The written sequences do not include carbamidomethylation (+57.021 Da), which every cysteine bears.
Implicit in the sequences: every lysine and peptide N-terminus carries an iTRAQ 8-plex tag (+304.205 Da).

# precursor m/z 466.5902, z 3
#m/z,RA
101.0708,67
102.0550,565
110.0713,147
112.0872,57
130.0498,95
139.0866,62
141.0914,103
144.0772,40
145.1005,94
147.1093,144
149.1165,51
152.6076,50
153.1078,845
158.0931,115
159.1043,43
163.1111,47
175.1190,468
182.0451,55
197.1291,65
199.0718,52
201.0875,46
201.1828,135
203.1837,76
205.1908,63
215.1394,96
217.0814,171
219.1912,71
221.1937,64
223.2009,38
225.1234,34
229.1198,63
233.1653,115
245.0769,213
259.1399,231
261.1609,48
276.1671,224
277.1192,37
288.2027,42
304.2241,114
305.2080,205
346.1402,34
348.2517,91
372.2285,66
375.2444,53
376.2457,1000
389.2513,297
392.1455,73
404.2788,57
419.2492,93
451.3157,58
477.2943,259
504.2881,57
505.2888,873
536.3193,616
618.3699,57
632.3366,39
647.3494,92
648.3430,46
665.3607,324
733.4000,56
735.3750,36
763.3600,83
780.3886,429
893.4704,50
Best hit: AELN[Deamidated]EFLTR
Confidence: confident, 99%
Modifications: deamidation on N4; Chemical formula: C55[13C]7H100N15[15N]O20; Calculated monoisotopic mass: 1396.7505 Da; Precursor mass error: -1.2 ppm; Intensity explained: 68%; Bond coverage: 8 of 8; Precursor neutral mass: 1396.749 Da
Labelled peaks: 175.1190 (y1), 276.1671 (y2), 389.2513 (y3), 536.3193 (y4), 665.3607 (y5), 780.3886 (y6), 893.4704 (y7), 376.2457 (b1), 505.2888 (b2), 618.3699 (b3), 733.4000 (b4), 158.0931 (y1-NH3), 259.1399 (y2-NH3), 372.2285 (y3-NH3), 647.3494 (y5-H2O), 648.3430 (y5-NH3), 763.3600 (y6-NH3), 348.2517 (a1), 477.2943 (a2), 197.1291 (internal-LT-H2O), 215.1394 (internal-LT), 217.0814 (internal-N[Deamidated]E-CO), 229.1198 (internal-LN[Deamidated]), 233.1653 (internal-FL-CO), 245.0769 (internal-N[Deamidated]E), 261.1609 (internal-FL), 277.1192 (internal-EF), 392.1455 (internal-N[Deamidated]EF), 102.0550 (immonium E), 112.0872 (immonium R-NH3)

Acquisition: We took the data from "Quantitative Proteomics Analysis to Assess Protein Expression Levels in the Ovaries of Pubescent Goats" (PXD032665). The biological source of the sample is Capra hircus. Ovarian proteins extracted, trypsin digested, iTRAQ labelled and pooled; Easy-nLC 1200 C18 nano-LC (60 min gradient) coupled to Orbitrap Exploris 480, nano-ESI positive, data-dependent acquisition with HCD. Sample conditions: strain: Anhui white goat; material: ovary; itraq mix: prepubertal and pubertal ovaries. Cleaved with trypsin.